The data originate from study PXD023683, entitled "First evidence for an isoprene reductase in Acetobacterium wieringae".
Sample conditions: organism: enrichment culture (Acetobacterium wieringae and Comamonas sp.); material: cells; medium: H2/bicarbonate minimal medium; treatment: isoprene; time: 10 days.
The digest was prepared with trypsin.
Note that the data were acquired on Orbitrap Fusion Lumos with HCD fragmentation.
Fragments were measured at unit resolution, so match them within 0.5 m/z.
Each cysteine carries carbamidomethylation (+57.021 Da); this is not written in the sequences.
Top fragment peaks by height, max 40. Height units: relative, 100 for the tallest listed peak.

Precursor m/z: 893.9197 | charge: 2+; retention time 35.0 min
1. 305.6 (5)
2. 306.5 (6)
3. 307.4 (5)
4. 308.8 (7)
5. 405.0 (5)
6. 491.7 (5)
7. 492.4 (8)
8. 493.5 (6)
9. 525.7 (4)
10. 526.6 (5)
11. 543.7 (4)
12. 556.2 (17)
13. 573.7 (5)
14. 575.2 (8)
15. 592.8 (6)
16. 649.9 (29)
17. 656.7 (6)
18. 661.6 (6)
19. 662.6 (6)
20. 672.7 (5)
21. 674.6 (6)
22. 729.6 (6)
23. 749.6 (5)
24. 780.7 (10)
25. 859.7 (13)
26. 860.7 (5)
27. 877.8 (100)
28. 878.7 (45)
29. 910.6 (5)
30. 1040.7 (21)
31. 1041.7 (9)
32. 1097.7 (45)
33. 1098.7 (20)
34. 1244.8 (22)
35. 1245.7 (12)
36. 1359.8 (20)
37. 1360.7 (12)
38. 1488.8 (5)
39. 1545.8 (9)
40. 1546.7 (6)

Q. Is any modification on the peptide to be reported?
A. No, none.

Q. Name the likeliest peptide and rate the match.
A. AGLGEDFGYPMGTSVTGK
Conf.: 99%

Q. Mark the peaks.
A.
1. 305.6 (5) [unassigned]
2. 306.5 (6) [unassigned]
3. 307.4 (5) [unassigned]
4. 308.8 (7) [unassigned]
5. 405.0 (5) [unassigned]
6. 491.7 (5) [unassigned]
7. 492.4 (8) [unassigned]
8. 493.5 (6) [unassigned]
9. 525.7 (4) [unassigned]
10. 526.6 (5) [unassigned]
11. 543.7 (4) [unassigned]
12. 556.2 (17) [unassigned]
13. 573.7 (5) [unassigned]
14. 575.2 (8) [unassigned]
15. 592.8 (6) [unassigned]
16. 649.9 (29) [unassigned]
17. 656.7 (6) [unassigned]
18. 661.6 (6) [unassigned]
19. 662.6 (6) [unassigned]
20. 672.7 (5) [unassigned]
21. 674.6 (6) [unassigned]
22. 729.6 (6) [b8-H2O]
23. 749.6 (5) [unassigned]
24. 780.7 (10) [y8]
25. 859.7 (13) [unassigned]
26. 860.7 (5) [unassigned]
27. 877.8 (100) [y9]
28. 878.7 (45) [y9 13C]
29. 910.6 (5) [b9]
30. 1040.7 (21) [y10]
31. 1041.7 (9) [y10 13C]
32. 1097.7 (45) [y11]
33. 1098.7 (20) [y11 13C]
34. 1244.8 (22) [y12]
35. 1245.7 (12) [y12 13C]
36. 1359.8 (20) [y13]
37. 1360.7 (12) [y13 13C]
38. 1488.8 (5) [y14]
39. 1545.8 (9) [y15]
40. 1546.7 (6) [y15 13C]

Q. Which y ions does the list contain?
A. y8, y9, y10, y11, y12, y13, y14 and y15.

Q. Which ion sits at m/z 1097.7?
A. The peak at m/z 1097.7 is y11: the last 11 residues (GYPMGTSVTGK), charge 1+.

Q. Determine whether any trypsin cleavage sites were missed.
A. There are none.